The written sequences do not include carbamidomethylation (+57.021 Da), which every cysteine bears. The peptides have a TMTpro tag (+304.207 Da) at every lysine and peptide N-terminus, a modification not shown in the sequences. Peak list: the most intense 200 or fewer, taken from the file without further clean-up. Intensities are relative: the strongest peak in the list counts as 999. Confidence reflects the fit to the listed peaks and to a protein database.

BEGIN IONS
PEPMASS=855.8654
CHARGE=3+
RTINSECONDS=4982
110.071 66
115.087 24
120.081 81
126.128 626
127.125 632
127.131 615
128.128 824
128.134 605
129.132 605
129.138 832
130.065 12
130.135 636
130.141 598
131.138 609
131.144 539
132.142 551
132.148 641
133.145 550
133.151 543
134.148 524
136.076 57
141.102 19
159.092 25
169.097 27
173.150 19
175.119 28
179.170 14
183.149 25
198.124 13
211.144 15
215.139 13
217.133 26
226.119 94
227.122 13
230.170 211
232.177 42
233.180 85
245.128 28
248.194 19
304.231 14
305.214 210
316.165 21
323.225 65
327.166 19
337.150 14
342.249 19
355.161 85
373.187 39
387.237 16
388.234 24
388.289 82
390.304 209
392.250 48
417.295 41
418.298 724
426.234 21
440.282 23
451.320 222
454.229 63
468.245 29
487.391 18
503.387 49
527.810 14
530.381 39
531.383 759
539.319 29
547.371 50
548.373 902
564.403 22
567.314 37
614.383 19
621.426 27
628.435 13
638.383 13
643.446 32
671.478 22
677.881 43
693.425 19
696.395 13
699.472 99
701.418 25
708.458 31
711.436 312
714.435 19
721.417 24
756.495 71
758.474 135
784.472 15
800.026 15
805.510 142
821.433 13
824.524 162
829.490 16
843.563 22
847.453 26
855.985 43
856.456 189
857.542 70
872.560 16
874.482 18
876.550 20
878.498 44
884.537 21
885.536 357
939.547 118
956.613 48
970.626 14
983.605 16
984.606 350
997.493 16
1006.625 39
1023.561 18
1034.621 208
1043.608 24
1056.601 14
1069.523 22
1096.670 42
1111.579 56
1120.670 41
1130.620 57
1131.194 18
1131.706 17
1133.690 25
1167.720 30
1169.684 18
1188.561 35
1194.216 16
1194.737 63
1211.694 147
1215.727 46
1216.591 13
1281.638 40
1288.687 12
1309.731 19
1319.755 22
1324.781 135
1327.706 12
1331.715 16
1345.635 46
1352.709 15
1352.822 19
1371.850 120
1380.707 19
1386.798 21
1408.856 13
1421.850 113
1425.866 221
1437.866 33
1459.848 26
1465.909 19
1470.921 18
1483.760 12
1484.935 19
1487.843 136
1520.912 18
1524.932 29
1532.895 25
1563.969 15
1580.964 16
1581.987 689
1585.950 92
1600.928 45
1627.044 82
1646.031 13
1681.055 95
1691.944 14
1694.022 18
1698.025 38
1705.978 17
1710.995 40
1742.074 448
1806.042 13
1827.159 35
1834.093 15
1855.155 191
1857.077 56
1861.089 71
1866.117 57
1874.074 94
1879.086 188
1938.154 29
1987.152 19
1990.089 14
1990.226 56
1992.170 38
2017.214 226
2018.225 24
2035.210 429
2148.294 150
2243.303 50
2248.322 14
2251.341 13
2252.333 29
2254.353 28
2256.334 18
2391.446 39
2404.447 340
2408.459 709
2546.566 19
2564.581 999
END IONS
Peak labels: 451.320 y1 +K; 548.373 y2 +P; 711.436 y3 +Y; 824.524 y4 +I; 939.547 y5 +D; 1371.850 y6 +K; 1484.935 y7 +L; 1581.987 y8 +P; 1681.055 y9 +V; 1938.154 y12 +AGE; 2035.210 y13 +P; 2148.294 y14 +L; 418.298 b1 +I; 531.383 b2 +L; 628.435 b3 +P; 699.472 b4 +A; 756.495 b5 +G; 885.536 b6 +E; 984.606 b7 +V; 1194.737 b9 +PL; 1627.044 b10 +K; 1742.074 b11 +D; 1855.155 b12 +I; 693.425 y3-H2O; 1563.969 y8-H2O; 2017.214 y13-H2O; 805.510 b10-NH3^2; 390.304 a1; 503.387 a2; 671.478 a4; 857.542 a6; 956.613 a7; 1827.159 a12; 141.102 internal PA-CO; 169.097 internal PA; 183.149 internal LP-CO; 211.144 internal LP; 226.119 internal PAG; 355.161 internal PAGE; 454.229 internal PAGEV; 643.446 internal PLK; 758.474 internal PLKD; 1034.621 internal PLKDIY; 136.076 Y immonium; 305.214 whole tag; 126.128 reporter ion; 127.125 reporter ion; 127.131 reporter ion; 128.128 reporter ion; 128.134 reporter ion; 129.132 reporter ion; 129.138 reporter ion; 130.135 reporter ion; 130.141 reporter ion; 131.138 reporter ion; 131.144 reporter ion; 132.142 reporter ion; 132.148 reporter ion; 133.145 reporter ion; 133.151 reporter ion; 134.148 reporter ion; 227.122 internal PAG+i; 2018.225 y13-H2O+i
Best candidate: ILPAGEVPLKDIYPK, firm, 99%
PTMs: only the fixed ones | Calculated monoisotopic mass: 2564.5763 Da | Error: -0.8 ppm | Matched intensity: 72% | Bonds covered: 14 of 14 | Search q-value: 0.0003 | Precursor neutral mass: 2564.574 Da

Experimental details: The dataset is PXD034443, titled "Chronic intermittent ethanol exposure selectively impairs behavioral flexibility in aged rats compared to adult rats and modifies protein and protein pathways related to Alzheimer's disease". The sample was obtained from Rattus norvegicus. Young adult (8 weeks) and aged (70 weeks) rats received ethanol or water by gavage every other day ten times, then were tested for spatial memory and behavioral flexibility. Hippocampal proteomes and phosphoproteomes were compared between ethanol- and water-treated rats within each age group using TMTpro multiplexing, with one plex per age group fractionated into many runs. Recorded for this sample: material: hippocampus; time: young adult (8 weeks old at start); tmt mix: ethanol gavage and water gavage rats; fraction: 15. Proteins were digested with trypsin. Data were collected on Q Exactive HF.